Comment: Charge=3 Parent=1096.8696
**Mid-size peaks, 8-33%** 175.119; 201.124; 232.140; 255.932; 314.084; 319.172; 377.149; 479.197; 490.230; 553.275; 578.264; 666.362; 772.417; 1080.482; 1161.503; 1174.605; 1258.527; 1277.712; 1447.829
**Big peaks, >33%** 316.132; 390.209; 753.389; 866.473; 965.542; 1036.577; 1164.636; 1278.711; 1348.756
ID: M[Oxidation]TQIM[Oxidation]FETFSMPAMYVAIQAVLSLYASGR - 0.45; else M[Oxidation]TQIMFETFSM[Oxidation]PAMYVAIQAVLSLYASGR - 0.30; else M[Oxidation]TQIMFETFSMPAM[Oxidation]YVAIQAVLSLYASGR - 0.25
These differ only in where the modification sits.
Neutral mass: 3287.587 Da
Labelled peaks (best match):
y1: 175.119
int(LS): 201.124
y2: 232.140
int(SMP): 316.132
y3: 319.172
b3: 377.149
y4: 390.209
b4: 490.230
y5: 553.275
y6: 666.362
y7: 753.389
y8: 866.473
y9: 965.542
y10: 1036.577
b9: 1161.503
y11: 1164.636
y12: 1277.712
y13: 1348.756
y14: 1447.829

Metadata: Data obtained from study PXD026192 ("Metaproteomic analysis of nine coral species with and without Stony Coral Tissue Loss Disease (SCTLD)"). Recorded for this sample: organism: Pseudodiploria strigosa; material: coral nubbin (tissue with skeleton). Protease: trypsin. Instrument for these spectra: Orbitrap Fusion Lumos.